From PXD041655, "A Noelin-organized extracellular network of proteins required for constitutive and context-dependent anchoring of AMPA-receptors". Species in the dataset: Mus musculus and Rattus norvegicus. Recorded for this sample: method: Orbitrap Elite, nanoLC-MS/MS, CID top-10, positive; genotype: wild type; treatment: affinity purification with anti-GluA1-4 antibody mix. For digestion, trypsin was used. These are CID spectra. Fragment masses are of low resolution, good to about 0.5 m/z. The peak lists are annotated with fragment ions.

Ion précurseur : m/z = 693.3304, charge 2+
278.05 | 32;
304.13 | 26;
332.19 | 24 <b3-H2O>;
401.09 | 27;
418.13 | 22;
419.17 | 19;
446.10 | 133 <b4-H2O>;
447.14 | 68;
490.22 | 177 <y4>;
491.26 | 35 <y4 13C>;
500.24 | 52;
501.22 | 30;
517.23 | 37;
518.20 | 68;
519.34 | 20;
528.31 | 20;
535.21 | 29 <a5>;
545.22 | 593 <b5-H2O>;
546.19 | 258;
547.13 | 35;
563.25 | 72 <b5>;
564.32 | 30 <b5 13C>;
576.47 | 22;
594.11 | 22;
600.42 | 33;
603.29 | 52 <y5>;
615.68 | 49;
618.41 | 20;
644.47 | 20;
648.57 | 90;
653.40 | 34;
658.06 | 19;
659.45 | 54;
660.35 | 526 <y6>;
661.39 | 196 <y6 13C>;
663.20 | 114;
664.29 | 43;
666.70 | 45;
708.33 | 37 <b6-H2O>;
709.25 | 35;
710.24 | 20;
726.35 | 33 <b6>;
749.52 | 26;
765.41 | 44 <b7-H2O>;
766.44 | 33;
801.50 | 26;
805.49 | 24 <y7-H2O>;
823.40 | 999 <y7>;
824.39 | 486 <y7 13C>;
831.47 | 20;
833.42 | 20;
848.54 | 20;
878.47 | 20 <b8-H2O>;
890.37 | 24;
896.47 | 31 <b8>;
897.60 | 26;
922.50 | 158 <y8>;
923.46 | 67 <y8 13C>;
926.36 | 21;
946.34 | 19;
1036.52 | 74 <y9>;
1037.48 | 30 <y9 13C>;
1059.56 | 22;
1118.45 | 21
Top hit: EGYNVYGIES(fo)VK - probable, 85%
Modified residues: formylation on S10 | Calculated mass: 1384.6511 Da | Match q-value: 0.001 | Precursor neutral mass: 1384.646 Da